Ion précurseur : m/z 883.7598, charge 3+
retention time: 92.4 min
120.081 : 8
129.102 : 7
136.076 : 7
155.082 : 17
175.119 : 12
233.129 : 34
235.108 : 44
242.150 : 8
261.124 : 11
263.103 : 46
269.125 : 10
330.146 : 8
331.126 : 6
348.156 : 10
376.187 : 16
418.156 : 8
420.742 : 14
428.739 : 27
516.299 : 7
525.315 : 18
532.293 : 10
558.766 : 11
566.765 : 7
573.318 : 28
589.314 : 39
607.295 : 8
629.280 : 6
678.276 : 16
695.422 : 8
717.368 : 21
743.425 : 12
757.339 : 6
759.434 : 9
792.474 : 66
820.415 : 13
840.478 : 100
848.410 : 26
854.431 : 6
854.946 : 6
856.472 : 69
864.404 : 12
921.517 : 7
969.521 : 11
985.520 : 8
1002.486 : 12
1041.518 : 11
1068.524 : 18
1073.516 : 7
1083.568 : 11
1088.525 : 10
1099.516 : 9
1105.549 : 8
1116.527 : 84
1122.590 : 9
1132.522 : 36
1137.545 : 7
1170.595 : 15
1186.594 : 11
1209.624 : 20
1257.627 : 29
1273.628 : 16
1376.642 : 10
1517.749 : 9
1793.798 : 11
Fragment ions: 120.081 -> immonium F, 136.076 -> immonium Y, 155.082 -> int(PG), 175.119 -> y1, 233.129 -> int(PY-CO), 235.108 -> a2, 242.150 -> int(LQ), 261.124 -> int(PY), 263.103 -> b2, 269.125 -> int(PGN), 330.146 -> int(PYS-H2O), 331.126 -> int(SNE), 348.156 -> int(PYS), 376.187 -> b3, 418.156 -> int(SSNE), 428.739 -> y8++, 525.315 -> y5-CH4SO, 532.293 -> y4, 558.766 -> b10++, 589.314 -> y5, 607.295 -> b11++, 678.276 -> int(PYSSNE), 695.422 -> y7-CH4SO, 717.368 -> b6, 792.474 -> y8-CH4SO, 820.415 -> a7, 848.410 -> b7, 856.472 -> y8, 921.517 -> y9-CH4SO, 985.520 -> y9, 1002.486 -> b9, 1041.518 -> y20-CH4SO++, 1073.516 -> y20++, 1088.525 -> a10, 1105.549 -> y21-CH4SO++, 1116.527 -> b10, 1122.590 -> y11-CH4SO, 1137.545 -> y21++, 1186.594 -> y11, 1209.624 -> y12-CH4SO, 1273.628 -> y12, 1376.642 -> b12, 1793.798 -> b16
Proposed peptide: DFLQGRMPGNPYSSNEPGIGPLM(ox)R (favoured); else DFLQGRM(ox)PGNPYSSNEPGIGPLMR (outside chance); else DFLQGRMPGNPYSSNEP(ox)GIGPLMR (outside chance)
Precursor neutral mass: 2648.258 Da

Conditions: The sample was digested using Asp-N. Measured on Orbitrap Exploris 480 (HCD).